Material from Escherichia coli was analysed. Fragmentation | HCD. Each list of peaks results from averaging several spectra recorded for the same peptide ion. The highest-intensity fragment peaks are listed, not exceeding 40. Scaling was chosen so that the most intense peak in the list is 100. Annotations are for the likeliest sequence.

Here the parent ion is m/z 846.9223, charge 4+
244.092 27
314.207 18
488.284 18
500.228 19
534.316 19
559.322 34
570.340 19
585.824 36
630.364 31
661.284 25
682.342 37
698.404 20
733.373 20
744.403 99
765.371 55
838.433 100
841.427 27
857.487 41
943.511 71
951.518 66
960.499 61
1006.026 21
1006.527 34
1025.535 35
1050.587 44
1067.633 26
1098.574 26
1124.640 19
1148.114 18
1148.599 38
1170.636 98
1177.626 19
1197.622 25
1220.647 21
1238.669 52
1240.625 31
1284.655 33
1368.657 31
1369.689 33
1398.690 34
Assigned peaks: y7 (744.403), y12-NH3 (1238.669), y8 (857.487), y5 (559.322), y6 (630.364), y10 (1067.633), y10^2 (534.316), y11 (1124.640), y4 (488.284)
Proposed peptide: LGEAM(ox)QAVQFGN(deam)PAERNDIAMGPLINAAALER (very weak, 30%); alternatively LGEAM(ox)QAVQFGNPAERN(deam)DIAMGPLINAAALER (very weak, 30%); alternatively LGEAMQAVQFGN(deam)PAERNDIAM(ox)GPLINAAALER (very weak, 25%); alternatively something else (very weak, 15%)
Too few site-determining ions to place the modification firmly.
Source protein: Lactaldehyde dehydrogenase (aldA, P25553)
Position in protein: 305-336
Species: Escherichia coli